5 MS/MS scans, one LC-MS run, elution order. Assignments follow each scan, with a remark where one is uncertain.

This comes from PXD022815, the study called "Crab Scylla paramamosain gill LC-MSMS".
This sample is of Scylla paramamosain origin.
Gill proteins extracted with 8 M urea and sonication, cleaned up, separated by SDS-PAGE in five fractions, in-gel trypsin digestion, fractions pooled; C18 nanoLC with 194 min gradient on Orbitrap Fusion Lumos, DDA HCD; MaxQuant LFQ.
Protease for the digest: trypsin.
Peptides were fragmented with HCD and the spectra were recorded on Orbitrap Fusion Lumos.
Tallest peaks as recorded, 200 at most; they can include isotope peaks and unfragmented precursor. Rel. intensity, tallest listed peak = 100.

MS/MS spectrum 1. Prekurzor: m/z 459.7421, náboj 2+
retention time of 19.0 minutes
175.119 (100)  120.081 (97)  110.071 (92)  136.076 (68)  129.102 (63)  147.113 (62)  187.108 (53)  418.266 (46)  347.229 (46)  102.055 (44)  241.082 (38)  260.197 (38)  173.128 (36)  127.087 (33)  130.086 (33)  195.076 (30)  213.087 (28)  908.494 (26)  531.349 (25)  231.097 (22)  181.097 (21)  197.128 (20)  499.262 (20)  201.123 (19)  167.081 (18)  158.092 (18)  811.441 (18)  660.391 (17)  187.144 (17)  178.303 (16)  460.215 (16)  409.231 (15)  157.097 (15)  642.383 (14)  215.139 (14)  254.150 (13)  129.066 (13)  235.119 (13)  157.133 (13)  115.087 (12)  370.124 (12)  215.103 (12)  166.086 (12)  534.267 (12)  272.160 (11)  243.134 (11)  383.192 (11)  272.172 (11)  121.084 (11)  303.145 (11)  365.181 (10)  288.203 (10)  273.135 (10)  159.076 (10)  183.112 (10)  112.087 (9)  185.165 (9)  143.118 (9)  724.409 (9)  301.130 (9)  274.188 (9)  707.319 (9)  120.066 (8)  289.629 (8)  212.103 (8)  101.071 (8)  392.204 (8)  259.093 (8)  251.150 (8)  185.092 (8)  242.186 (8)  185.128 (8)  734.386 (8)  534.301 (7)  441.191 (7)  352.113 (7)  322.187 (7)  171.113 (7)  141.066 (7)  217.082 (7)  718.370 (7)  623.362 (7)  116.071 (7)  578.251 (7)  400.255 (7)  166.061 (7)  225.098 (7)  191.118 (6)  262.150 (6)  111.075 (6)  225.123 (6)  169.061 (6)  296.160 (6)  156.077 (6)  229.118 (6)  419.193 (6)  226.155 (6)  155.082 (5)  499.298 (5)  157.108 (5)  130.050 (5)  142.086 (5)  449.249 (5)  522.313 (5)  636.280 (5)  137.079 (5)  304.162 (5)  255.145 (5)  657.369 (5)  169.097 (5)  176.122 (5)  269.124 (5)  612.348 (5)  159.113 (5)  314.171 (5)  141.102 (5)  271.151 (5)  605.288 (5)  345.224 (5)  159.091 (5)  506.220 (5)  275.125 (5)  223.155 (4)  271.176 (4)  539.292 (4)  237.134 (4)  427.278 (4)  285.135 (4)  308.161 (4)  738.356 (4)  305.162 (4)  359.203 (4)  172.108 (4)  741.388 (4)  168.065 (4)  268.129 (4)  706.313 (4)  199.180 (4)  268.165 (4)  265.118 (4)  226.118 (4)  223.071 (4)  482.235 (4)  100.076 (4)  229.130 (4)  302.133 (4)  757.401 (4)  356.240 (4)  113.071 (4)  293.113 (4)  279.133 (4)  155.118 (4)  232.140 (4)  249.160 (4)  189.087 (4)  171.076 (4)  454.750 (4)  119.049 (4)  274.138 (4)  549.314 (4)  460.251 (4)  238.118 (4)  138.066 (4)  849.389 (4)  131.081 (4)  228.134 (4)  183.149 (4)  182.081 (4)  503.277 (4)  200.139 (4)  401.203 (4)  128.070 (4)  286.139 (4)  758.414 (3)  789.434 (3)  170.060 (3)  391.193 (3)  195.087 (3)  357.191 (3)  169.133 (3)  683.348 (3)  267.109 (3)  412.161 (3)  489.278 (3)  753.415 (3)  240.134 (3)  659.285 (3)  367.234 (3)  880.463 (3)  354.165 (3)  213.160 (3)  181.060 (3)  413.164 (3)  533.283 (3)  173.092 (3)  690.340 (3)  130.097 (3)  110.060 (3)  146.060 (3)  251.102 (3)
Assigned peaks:
* 102.055 = a1
* 129.102 = y1-H2O
* 130.086 = y1-NH3
* 147.113 = y1
* 201.123 = y4-NH3++
* 231.097 = a2
* 241.082 = b2-H2O
* 242.186 = y2-H2O
* 254.150 = internal LAS-H2O
* 259.093 = b2
* 260.197 = y2
* 272.160 = internal LAS
* 296.160 = internal ELA-H2O
* 314.171 = internal ELA
* 322.187 = y6-NH3++
* 347.229 = y3
* 370.124 = b3-H2O
* 400.255 = y4-H2O
* 401.203 = internal ELAS
* 418.266 = y4
* 531.349 = y5
* 642.383 = y6-H2O
* 659.285 = b6
* 660.391 = y6
* 789.434 = y7
Ranking:
- EEELASLK - fairly confident
Error: -1.0 ppm; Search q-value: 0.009

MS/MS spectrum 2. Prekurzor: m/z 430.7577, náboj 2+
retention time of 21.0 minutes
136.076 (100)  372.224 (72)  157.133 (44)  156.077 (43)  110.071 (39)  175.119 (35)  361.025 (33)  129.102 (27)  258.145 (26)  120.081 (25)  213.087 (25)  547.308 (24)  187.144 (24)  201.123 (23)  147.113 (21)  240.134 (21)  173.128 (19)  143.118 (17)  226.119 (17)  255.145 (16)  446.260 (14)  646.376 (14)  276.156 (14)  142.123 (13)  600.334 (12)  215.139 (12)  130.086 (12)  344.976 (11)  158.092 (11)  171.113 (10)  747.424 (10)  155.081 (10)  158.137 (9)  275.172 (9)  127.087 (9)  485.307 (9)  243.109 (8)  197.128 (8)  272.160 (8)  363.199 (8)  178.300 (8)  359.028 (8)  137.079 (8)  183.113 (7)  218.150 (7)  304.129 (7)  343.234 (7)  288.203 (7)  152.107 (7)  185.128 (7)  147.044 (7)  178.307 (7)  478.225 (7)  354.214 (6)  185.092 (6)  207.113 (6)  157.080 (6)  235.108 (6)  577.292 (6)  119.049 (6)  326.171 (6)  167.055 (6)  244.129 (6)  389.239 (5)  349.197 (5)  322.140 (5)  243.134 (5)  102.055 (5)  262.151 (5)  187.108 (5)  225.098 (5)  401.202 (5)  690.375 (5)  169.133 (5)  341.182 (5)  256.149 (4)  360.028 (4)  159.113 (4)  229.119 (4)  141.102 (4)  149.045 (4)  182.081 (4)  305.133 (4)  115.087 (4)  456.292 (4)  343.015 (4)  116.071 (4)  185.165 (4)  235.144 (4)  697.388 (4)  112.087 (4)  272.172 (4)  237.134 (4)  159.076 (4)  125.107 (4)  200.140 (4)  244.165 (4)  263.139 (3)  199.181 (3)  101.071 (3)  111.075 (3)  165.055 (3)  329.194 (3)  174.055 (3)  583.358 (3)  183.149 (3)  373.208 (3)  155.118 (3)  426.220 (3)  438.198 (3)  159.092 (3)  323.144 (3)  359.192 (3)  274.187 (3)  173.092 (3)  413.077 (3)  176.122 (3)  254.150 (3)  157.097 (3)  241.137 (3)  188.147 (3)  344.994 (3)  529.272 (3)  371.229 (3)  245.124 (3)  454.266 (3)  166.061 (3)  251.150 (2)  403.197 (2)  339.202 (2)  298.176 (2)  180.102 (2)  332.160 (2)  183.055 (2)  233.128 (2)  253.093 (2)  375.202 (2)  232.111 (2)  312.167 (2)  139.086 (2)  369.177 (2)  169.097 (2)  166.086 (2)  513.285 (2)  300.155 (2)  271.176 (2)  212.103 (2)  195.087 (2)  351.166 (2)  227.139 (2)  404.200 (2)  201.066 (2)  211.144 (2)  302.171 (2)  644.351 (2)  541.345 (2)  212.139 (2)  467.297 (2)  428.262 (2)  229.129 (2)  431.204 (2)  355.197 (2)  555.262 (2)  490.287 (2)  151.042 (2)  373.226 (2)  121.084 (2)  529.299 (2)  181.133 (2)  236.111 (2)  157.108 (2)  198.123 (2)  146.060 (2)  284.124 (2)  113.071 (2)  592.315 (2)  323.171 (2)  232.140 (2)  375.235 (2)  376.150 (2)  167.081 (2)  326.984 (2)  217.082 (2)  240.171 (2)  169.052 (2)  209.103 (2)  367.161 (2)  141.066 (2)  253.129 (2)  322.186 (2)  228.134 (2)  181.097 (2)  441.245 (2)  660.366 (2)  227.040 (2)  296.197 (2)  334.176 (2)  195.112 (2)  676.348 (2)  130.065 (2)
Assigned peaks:
* 102.055 = E immonium
* 129.102 = y1-H2O
* 130.086 = y1-NH3
* 147.113 = y1
* 187.144 = a2
* 188.147 = a2 isotope
* 197.128 = b2-H2O
* 215.139 = b2
* 258.145 = y2-H2O
* 276.156 = y2
* 296.197 = b3-H2O
* 371.229 = y3-H2O
* 389.239 = y3
* 446.260 = y4
* 454.266 = b5-H2O
* 529.299 = y5-H2O
* 547.308 = y5
* 646.376 = y6
* 747.424 = y7
Ranking:
- LTVTGLEK - confident
Error: -0.7 ppm; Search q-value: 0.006

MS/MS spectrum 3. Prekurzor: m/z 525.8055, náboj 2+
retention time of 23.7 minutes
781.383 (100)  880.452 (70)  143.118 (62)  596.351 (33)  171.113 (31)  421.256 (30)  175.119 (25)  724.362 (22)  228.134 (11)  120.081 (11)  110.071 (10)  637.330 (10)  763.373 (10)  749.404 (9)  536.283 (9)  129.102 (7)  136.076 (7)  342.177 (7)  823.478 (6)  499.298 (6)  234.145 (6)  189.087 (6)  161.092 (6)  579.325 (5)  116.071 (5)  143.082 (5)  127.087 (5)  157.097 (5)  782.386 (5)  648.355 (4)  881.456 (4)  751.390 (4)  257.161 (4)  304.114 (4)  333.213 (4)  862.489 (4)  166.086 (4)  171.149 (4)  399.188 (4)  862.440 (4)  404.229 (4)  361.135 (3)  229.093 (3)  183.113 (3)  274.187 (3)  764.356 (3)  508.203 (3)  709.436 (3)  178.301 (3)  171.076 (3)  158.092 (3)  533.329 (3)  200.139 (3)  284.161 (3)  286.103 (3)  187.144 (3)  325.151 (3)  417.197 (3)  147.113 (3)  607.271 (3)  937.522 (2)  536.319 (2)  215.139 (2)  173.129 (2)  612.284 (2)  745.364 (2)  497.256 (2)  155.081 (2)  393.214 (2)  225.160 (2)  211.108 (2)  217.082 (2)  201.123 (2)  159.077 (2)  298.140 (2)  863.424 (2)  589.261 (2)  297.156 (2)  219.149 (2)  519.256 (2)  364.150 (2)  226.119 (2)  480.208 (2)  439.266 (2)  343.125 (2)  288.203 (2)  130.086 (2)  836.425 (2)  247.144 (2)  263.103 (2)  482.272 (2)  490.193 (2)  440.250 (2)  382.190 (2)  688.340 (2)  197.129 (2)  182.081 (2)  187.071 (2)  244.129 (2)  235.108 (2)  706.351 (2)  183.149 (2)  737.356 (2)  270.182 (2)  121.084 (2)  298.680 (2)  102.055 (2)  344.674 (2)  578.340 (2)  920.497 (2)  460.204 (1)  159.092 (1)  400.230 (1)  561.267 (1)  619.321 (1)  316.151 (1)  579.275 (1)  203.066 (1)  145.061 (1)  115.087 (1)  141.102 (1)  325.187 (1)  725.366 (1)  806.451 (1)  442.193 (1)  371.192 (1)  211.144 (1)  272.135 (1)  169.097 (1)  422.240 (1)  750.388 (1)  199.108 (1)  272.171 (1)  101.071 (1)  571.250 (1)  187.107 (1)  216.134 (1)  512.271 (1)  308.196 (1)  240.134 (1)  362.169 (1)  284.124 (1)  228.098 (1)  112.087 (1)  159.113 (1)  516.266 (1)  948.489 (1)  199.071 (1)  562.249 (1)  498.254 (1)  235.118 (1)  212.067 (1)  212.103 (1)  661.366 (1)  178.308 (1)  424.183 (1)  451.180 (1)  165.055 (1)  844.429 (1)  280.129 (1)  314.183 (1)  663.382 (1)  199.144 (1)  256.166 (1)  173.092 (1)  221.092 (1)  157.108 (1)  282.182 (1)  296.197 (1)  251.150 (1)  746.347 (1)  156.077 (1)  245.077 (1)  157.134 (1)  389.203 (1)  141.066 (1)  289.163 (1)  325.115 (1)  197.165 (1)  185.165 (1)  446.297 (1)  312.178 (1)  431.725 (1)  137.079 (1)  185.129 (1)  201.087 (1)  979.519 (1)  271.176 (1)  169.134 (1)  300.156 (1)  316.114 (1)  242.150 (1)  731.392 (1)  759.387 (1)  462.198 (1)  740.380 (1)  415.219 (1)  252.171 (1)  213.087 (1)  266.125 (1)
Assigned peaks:
* 112.087 = R-NH3 immonium
* 143.118 = a2
* 157.108 = y1-H2O
* 158.092 = y1-NH3
* 171.113 = b2
* 175.119 = y1
* 200.139 = a3
* 228.134 = b3
* 272.171 = y2
* 298.680 = y5++
* 314.183 = a5
* 325.187 = internal LPN
* 342.177 = b5
* 422.240 = internal LPNP
* 579.325 = y5-NH3
* 596.351 = y5
* 709.436 = y6
* 806.451 = y8-NH3
* 823.478 = y8
Ranking:
- AVGGGLLPNPR - tentative
- AVGGGLPLNPR - doubtful
Two adjacent residues could be the other way round.

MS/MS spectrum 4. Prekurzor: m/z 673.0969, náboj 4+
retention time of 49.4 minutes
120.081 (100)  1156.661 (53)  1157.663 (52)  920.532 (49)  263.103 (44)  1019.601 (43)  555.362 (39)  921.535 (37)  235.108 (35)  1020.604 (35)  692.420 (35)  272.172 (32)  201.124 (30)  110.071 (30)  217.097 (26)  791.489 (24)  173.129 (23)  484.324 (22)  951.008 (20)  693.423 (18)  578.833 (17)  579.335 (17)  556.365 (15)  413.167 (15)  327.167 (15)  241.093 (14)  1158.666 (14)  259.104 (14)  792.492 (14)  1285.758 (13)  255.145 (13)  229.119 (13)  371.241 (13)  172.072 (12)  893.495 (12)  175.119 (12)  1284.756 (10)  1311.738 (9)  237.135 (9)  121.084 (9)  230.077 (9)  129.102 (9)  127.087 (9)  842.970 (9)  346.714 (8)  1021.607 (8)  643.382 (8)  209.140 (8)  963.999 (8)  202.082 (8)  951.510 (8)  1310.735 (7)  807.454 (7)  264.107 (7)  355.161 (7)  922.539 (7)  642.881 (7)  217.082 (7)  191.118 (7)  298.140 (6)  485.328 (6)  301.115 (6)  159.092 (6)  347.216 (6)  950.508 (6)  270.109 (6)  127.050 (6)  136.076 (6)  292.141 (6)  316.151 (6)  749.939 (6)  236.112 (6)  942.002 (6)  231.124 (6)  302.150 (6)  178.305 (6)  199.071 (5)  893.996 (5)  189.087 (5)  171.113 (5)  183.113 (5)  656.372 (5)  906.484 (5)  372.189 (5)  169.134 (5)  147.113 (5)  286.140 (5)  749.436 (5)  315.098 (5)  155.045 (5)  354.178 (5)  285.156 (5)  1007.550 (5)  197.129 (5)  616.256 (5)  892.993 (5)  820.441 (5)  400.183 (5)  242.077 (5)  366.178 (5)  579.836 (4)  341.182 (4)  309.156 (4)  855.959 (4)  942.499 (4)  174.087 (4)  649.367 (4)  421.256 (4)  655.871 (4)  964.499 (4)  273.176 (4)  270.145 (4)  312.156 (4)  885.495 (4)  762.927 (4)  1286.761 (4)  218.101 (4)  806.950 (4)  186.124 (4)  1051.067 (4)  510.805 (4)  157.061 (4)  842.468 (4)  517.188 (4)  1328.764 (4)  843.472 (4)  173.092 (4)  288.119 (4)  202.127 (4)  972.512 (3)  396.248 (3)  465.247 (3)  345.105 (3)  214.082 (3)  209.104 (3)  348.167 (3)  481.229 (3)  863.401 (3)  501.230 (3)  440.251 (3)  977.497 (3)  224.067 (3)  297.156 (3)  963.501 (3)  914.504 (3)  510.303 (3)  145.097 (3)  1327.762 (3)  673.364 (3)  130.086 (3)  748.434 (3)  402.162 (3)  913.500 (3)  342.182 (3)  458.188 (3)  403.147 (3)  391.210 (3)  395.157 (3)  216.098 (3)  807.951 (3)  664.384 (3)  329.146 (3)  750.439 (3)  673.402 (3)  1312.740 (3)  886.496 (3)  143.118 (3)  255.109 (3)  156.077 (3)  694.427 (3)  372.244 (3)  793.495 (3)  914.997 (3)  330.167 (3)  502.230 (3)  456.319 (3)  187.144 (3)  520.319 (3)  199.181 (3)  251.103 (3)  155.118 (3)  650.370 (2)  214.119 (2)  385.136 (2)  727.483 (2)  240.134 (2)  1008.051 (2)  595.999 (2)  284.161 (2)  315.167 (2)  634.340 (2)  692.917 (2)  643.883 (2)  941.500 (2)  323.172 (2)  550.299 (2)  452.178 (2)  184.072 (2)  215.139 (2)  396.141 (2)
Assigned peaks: none made
Ranking: unknown

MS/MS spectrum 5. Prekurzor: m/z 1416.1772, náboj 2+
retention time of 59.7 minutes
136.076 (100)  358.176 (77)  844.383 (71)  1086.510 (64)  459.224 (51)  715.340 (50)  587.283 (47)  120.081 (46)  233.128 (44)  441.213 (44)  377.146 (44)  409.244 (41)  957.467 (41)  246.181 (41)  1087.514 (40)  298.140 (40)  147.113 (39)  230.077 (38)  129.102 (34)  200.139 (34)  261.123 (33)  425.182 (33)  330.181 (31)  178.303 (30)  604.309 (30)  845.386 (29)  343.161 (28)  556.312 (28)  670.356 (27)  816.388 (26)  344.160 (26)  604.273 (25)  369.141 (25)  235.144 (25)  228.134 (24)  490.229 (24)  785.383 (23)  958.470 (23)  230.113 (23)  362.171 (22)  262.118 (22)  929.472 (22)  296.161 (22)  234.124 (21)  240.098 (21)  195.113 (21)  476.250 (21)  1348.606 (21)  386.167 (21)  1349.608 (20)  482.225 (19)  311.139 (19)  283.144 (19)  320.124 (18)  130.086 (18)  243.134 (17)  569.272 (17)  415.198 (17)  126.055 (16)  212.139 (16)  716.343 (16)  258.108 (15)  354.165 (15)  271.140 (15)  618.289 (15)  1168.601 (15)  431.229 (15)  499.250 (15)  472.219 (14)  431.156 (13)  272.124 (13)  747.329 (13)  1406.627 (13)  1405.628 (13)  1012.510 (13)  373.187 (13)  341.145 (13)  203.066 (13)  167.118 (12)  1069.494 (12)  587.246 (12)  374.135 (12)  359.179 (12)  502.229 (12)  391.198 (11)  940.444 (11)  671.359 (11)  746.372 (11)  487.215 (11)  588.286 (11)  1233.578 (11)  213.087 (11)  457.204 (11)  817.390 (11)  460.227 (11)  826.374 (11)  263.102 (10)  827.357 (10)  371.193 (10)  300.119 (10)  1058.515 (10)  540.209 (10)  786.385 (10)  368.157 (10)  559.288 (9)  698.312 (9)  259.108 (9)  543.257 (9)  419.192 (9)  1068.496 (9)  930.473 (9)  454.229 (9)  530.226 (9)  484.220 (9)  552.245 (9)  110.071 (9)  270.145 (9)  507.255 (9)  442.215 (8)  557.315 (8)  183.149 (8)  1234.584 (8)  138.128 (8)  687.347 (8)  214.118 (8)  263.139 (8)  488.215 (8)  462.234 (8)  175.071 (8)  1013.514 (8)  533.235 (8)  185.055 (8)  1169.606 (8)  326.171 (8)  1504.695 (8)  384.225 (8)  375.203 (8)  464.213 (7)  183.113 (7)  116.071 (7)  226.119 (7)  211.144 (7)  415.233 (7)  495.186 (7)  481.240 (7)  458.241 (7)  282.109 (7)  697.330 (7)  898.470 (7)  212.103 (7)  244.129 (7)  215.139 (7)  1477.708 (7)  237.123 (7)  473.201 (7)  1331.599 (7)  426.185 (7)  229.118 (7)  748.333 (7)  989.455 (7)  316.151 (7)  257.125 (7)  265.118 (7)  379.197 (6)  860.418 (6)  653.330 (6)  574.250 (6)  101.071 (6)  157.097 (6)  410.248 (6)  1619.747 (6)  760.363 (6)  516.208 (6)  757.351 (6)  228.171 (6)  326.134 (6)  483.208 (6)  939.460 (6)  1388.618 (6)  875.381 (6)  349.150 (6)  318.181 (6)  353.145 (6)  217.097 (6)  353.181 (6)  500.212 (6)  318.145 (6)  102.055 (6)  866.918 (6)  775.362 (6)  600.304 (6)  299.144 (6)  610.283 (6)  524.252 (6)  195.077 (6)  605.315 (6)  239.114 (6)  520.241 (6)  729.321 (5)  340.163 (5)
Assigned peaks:
* 101.071 = Q immonium
* 102.055 = E immonium
* 120.081 = F immonium
* 129.102 = y1-H2O
* 130.086 = y1-NH3
* 136.076 = Y immonium
* 147.113 = y1
* 175.071 = a2
* 185.055 = b2-H2O
* 203.066 = b2
* 228.171 = y2-H2O
* 246.181 = y2
* 298.140 = b3-H2O
* 299.144 = b3-H2O isotope
* 316.151 = b3
* 409.244 = y3
* 410.248 = y3 isotope
* 556.312 = y4
* 557.315 = y4 isotope
* 653.330 = y5-NH3
* 670.356 = y5
* 671.359 = y5 isotope
* 785.383 = y6
* 786.385 = y6 isotope
* 898.470 = y7
* 1012.510 = y8
* 1013.514 = y8 isotope
* 1168.601 = y10
* 1169.606 = y10 isotope
Ranking:
- DSLPPYTQQELEFDGVNIDNFYVK - fairly confident
Error: +2.2 ppm; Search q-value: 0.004